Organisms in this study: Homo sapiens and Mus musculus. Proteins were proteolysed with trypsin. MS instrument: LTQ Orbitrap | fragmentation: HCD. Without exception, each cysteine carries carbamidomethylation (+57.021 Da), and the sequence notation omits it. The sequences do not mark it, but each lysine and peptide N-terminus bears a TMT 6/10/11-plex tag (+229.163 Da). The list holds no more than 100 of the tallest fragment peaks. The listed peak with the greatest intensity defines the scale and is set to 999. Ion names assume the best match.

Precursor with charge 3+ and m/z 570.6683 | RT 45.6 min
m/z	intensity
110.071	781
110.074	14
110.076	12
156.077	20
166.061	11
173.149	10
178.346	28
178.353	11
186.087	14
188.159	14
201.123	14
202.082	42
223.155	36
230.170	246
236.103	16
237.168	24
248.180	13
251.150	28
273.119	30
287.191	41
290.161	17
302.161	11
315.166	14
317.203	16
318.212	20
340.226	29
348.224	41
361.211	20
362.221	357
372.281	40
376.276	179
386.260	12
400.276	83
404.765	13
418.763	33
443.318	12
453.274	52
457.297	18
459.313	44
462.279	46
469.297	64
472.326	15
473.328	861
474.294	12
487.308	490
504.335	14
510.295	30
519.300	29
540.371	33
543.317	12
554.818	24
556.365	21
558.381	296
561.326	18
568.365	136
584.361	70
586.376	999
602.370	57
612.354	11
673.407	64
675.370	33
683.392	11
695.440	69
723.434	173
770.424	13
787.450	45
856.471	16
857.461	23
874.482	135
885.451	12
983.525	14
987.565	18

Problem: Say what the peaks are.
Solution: 110.071 [imm(H)], 186.087 [int(NA)], 201.123 [int(IS)], 202.082 [int(SN)], 223.155 [int(HI-CO)], 230.170 [cleaved tag], 237.168 [y(2)++], 251.150 [int(HI)], 273.119 [int(SNA)], 287.191 [b(1)], 315.166 [int(ISN)], 362.221 [b(5)++], 372.281 [a(2)], 376.276 [y(1)], 400.276 [b(2)], 418.763 [b(6)++], 453.274 [b(7)-H2O++], 459.313 [a(3)], 462.279 [b(7)++], 469.297 [b(3)-H2O], 473.328 [y(2)], 487.308 [b(3)], 510.295 [b(8)-H2O++], 519.300 [b(8)++], 554.818 [b(9)++], 558.381 [a(4)], 568.365 [b(4)-H2O], 584.361 [y(3)-H2O], 586.376 [b(4)], 602.370 [y(3)], 612.354 [y(9)++], 673.407 [y(4)], 695.440 [a(5)], 723.434 [b(5)], 770.424 [y(5)-NH3], 787.450 [y(5)], 856.471 [y(6)-H2O], 857.461 [y(6)-NH3], 874.482 [y(6)], 987.565 [y(7)]

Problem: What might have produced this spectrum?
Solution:
- GISVHISNAEPK, confident, 99%

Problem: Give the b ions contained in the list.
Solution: b1, b2, b3, b4, b5, b6, b7, b8 and b9.

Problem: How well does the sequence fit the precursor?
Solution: The theoretical value, m/z 570.6699, yields a relative error of -2.7 ppm.

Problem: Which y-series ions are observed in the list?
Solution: y1, y2, y3, y4, y5, y6, y7 and y9.